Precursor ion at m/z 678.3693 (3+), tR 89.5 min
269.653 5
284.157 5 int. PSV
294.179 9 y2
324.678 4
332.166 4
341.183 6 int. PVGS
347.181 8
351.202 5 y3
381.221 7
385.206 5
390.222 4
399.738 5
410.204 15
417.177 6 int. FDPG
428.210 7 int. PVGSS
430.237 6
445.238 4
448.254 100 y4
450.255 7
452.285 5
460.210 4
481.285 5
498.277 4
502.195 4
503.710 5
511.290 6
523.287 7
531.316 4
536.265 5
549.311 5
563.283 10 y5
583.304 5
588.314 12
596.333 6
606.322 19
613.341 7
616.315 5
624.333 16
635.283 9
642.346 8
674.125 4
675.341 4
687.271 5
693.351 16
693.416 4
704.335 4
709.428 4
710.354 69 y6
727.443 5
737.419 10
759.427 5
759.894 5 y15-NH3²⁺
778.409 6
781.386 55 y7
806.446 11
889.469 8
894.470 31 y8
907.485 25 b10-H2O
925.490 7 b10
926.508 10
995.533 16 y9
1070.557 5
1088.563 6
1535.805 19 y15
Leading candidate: TIPSVPVGSSLTLAFDPGFK
Confidence in the match: 0.99
Calculated monoisotopic mass: 2032.0881 Da
Mass error: -1.0 ppm
Bonds covered: 10 of 19
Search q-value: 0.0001
Precursor neutral mass: 2032.086 Da

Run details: The proteins had been digested by trypsin. The peptides were measured on timsTOF Pro.